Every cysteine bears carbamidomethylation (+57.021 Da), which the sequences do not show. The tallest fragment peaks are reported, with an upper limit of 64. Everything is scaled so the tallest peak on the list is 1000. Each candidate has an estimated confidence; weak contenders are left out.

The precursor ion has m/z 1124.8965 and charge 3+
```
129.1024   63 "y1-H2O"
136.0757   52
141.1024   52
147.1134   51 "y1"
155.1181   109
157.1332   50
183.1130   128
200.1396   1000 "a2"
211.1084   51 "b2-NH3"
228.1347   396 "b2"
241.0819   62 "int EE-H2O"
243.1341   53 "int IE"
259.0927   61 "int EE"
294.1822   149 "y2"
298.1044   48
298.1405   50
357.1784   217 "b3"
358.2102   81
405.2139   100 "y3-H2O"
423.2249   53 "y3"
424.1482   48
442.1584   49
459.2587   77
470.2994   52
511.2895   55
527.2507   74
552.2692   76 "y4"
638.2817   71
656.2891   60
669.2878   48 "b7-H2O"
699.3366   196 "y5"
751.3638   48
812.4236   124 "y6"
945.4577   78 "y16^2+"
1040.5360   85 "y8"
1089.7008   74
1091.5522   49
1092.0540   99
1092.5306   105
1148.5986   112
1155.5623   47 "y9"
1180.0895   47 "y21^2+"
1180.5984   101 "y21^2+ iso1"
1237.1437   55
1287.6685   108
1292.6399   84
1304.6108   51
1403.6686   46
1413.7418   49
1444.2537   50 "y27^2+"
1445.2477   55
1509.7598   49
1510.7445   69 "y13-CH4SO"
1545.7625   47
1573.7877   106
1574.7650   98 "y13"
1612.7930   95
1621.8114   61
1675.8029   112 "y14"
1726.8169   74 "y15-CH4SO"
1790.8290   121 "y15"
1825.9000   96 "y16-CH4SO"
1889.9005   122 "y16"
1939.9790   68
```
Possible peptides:
1) NIEEGGSLTIIATALVDTGSKM(ox)DEVIFEEFK 99%
Monoisotopic mass: 3371.6694 Da
Share of listed intensity explained: 61%
Bond coverage: 16 of 30
Neutral mass: 3371.668 Da
Residues whose order the peaks leave open: N1-I2, G5-I10, I11-L15, G19-M22, E24-V25

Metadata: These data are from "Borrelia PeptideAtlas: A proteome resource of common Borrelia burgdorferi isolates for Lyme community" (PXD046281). Organism of origin: Borreliella burgdorferi. Recorded for this sample: run type: fraction series; strain: B31-5A4; extract: total proteome, high pH reversed-phase fractionation; fraction: fraction 4.